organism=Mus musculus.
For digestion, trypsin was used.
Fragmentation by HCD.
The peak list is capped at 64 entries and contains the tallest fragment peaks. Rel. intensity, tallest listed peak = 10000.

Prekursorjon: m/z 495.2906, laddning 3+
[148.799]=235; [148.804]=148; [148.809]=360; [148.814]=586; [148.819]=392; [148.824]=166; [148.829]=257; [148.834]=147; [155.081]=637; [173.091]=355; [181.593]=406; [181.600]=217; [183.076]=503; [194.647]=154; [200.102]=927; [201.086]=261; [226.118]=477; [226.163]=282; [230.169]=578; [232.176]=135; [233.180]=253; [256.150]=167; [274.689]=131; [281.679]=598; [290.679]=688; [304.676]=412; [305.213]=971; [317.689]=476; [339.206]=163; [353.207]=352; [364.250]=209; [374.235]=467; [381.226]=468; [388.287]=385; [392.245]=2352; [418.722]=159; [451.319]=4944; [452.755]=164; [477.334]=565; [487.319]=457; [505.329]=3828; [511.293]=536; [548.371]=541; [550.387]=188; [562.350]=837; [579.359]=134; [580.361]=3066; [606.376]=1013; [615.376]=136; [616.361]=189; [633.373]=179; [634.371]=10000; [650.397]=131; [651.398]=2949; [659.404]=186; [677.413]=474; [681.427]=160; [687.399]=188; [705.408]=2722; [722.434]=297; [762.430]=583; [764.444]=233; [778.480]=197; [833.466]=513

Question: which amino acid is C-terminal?
Lysine, symbol K.

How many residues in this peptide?
It has 8 residues.

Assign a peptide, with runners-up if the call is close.
1) [TMTpro]-SLEAQAEK[TMTpro] 99%

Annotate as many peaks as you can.
173.091 internal EA-CO
183.076 internal EA-H2O
200.102 internal AQ
201.086 internal EA
226.163 y1++
281.679 y2-H2O++
305.213 intact tag
317.689 y3-NH3++
364.250 a1
381.226 y4-H2O++
392.245 b1
451.319 y1
477.334 a2
487.319 b2-H2O
505.329 b2
562.350 y2-H2O
580.361 y2
606.376 a3
616.361 b3-H2O
634.371 b3
651.398 y3
677.413 a4
687.399 b4-H2O
705.408 b4
762.430 y4-NH3
833.466 b5

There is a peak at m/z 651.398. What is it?
Identity of m/z 651.398: y3 - the last 3 residues (AEK), charge 1+.

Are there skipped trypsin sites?
None present.